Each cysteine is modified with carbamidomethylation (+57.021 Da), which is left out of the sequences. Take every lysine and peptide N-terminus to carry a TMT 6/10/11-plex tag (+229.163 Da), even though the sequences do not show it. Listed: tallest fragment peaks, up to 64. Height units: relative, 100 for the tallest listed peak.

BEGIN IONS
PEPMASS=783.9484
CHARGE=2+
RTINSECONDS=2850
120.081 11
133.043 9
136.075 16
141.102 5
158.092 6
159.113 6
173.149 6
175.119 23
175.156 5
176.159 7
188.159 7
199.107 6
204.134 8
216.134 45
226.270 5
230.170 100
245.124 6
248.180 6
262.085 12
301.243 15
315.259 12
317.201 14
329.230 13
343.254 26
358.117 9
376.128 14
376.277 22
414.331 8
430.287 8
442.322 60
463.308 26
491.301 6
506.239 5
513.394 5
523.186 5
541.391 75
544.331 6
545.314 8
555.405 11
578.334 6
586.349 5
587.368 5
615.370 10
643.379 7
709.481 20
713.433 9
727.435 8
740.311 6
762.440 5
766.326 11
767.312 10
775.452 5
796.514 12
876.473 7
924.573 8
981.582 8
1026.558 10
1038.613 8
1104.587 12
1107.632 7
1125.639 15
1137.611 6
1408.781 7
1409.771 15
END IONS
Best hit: SLGGAFNLDSK (0.99)
Formula: C64[13C]8H117N15[15N]2O21 | Calculated mass: 1565.8819 Da | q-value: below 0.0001 | Organism: Homo sapiens | Order taken from the database: none
Marked peaks: Imm-F (120.081); intact tag (230.170); b1 (317.201); y1 (376.277); b2 (430.287); y2 (463.308); b4 (544.331); y3 (578.334); a5 (587.368); b5 (615.370); b6 (762.440); b7 (876.473); b9 (1104.587); y9 (1137.611)

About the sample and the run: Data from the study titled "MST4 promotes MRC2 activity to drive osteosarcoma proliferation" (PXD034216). organism=Homo sapiens. Conditions of this sample: strain: SaOS-2; material: osteosarcoma cells; tmt mix: MST4 overexpression and empty vector control, three replicates each. Protein cleavage by trypsin. The mass spectrometer used was Orbitrap Fusion, with HCD as the fragmentation method.